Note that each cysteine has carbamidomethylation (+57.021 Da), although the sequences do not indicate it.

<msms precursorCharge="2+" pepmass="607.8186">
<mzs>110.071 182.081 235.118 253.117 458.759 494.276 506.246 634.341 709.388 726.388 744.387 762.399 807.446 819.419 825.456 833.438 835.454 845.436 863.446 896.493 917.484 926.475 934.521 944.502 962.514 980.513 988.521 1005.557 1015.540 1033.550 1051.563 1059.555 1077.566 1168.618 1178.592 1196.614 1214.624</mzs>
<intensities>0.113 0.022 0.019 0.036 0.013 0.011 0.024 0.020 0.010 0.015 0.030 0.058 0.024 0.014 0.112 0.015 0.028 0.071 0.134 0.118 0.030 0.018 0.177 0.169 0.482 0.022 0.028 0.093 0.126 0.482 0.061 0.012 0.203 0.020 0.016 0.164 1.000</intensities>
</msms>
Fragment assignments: 182.08 is y1, 253.12 is y2, 709.39 is y6, 980.51 is y8, 1077.57 is y9, 235.12 is b2, 506.25 is b4, 634.34 is b5, 762.40 is b6, 863.45 is b7, 962.51 is b8, 1033.55 is b9, 1059.56 is y9-H2O, 744.39 is b6-H2O, 845.44 is b7-H2O, 944.50 is b8-H2O, 1015.54 is b9-H2O, 835.45 is a7, 934.52 is a8, 1005.56 is a9, 1214.62 is precursor, 726.39 is internal PRDKQT, 110.07 is immonium H
Candidate peptides:
* HPRDKQTVAY	near certain, 99%
Modified residues: none | Theoretical neutral mass: 1213.6204 Da | Mass error: +1.9 ppm | Matched intensity: 84% | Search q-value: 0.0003 | Protein: Sialate O-acetylesterase (SIAE, Q9HAT2) | Neutral mass: 1213.623 Da

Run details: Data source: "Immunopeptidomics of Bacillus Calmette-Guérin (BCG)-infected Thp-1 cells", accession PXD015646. Take into account that no protease digestion was applied to these peptides. The instrument used was Orbitrap Fusion Lumos.